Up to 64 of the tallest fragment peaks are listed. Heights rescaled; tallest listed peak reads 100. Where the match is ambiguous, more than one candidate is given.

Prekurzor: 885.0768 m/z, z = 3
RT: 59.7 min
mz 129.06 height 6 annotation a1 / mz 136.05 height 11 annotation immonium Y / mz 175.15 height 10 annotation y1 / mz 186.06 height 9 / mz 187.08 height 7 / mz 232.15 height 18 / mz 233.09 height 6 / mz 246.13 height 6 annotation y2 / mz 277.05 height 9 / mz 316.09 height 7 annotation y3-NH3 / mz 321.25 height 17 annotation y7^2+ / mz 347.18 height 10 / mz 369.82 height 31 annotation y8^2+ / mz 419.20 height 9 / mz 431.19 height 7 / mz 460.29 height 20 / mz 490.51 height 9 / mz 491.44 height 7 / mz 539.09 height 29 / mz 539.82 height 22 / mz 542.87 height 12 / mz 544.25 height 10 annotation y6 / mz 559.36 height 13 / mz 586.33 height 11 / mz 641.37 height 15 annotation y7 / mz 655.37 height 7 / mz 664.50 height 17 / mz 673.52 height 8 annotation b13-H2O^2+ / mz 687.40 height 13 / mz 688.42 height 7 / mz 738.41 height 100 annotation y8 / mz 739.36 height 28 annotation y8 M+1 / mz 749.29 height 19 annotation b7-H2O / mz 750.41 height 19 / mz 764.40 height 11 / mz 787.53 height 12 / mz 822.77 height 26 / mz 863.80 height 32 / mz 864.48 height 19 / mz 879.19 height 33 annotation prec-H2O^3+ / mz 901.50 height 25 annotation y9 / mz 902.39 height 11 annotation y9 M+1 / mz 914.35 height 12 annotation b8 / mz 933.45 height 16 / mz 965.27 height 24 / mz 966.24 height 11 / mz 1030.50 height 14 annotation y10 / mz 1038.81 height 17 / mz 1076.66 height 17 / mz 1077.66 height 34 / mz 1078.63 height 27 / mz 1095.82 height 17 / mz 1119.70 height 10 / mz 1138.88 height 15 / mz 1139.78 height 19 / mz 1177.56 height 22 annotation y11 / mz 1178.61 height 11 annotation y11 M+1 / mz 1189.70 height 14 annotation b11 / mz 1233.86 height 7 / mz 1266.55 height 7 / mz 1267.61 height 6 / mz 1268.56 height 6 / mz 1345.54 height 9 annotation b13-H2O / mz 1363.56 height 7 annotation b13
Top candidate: RDSAYSSFSTSSSIFEYPPPGGSAR
P(correct): 0.90
Mods: none
Calculated monoisotopic mass: 2652.2092 Da
Mass error: -0.2 ppm
Species: Mus musculus
Order not fixed by the main ion series: R1-F8, S9-S11, P20-S23

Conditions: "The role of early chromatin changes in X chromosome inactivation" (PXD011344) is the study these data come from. Sampled organism(s): Mus musculus. Sample details: strain: TX1072 female embryonic stem cell line or derived clone; material: embryonic stem cell nuclear extract; extract: anti-FLAG immunoprecipitation, on-bead digest. Digestion of the proteins employed trypsin. Run on Orbitrap Fusion, fragmented with HCD. MS2 resolution: low (0.5 m/z tolerance).